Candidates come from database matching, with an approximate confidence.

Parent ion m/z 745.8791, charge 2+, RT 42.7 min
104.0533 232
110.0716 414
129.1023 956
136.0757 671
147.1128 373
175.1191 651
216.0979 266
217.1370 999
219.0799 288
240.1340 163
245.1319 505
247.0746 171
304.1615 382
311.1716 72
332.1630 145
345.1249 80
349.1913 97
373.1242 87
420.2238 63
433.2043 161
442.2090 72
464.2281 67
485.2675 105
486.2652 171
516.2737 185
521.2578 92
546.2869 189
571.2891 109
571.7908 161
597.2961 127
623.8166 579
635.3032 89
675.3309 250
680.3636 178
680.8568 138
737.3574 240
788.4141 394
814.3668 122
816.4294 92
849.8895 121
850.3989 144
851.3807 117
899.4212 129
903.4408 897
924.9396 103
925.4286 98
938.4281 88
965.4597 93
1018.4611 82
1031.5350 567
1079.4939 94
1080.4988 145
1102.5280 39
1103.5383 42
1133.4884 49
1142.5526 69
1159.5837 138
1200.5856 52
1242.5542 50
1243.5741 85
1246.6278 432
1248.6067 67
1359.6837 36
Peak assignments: 175.1191 is y1 | 304.1615 is y2 | 433.2043 is y3 | 546.2869 is y4 | 675.3309 is y5 | 788.4141 is y6 | 903.4408 is y7 | 1031.5350 is y8 | 516.2737 is y8++ | 1246.6278 is y10 | 623.8166 is y10++ | 680.3636 is y11++ | 245.1319 is b2 | 332.1630 is b3 | 816.4294 is b7 | 571.7908 is y9-NH3++ | 442.2090 is b4-H2O | 571.2891 is b5-NH3 | 217.1370 is a2 | 216.0979 is internal-SQ | 104.0533 is M immonium
Ranking:
  MLSQKDLEIEER: 99%
PTMs: none | Formula: C62H107N17O23S | Theoretical neutral mass: 1489.7446 Da | Bonds covered: 11 of 11 | Protein match: Ankyrin repeat domain-containing protein 11 (Ankrd11, E9Q4F7) | Location: 1576-1587 | Taxon: Mus musculus | Order not fixed by the main ion series: none

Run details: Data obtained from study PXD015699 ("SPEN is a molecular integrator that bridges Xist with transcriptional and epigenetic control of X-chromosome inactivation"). Sample species: Mus musculus. Enzymatic digestion was performed using trypsin. The mass spectrometer used was Q Exactive HF-X, with HCD as the fragmentation method.